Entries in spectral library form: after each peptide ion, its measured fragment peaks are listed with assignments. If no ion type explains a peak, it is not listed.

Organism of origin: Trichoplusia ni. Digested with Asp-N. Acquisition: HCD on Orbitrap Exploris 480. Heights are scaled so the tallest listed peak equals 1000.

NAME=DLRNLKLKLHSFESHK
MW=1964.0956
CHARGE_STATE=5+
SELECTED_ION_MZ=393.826
                m/e  relative abundance                 Ion
-----------------------------------------------------------
            120.081                 285          immonium F
            129.102                1000              y1-H2O
            130.086                 181              y1-NH3
            147.113                 147                  y1
            186.106                 291              y3(2+)
            201.123                 253                  a2
            225.098                 187             int(HS)
            284.172                 132                  y2
            367.677                 101              y6(2+)
            370.821                 125             y15(5+)
            371.021                 203         y15(5+) M+1
            371.202                  97                  y3
            371.223                 102         y15(5+) M+2
            384.236                  82            int(LRN)
            390.224                 331   precursor-H2O(5+)
            390.424                 383   precursor-NH3(5+)
            390.624                 214 precursor-NH3(5+) M+1
            411.259                  85             b10(3+)
            411.594                 122         b10(3+) M+1
            436.206                 107              y7(2+)
            482.236                 112              b4-NH3
            499.262                 325                  b4
            500.245                 156                  y4
            532.308                  91             b13(3+)
            556.797                  87              y9(2+)
            584.352                 131                  a5
            612.348                 171                  b5
            734.348                  96                  y6
Chance of being right: 0.99